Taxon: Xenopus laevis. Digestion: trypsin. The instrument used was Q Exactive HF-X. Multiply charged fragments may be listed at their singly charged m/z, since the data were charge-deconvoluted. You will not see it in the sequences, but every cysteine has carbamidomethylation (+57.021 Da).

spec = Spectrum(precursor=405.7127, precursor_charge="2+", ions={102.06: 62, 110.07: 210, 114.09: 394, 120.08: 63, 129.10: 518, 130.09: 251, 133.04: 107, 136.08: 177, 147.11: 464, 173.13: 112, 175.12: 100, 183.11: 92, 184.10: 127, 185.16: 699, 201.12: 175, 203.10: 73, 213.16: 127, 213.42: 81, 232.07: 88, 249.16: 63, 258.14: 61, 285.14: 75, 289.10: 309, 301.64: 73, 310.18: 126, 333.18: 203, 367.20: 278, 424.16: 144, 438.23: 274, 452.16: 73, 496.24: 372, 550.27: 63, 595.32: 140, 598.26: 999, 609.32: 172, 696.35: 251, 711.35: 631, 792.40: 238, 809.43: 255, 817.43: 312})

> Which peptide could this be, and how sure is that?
{"VLCAGYK": "near certain"}

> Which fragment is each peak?
129.10,y1-H2O
130.09,y1-NH3
133.04,immonium C(cam)
136.08,immonium Y
147.11,y1
185.16,a2
213.16,b2
232.07,int. CA
289.10,int. CAG
310.18,y2
367.20,y3
438.23,y4
452.16,int. CAGY
598.26,y5
711.35,y6

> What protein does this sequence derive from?
Plasma kallikrein B1 isoform X1 (klkb1.L, A0A8J1M5A3), residues 563 to 569.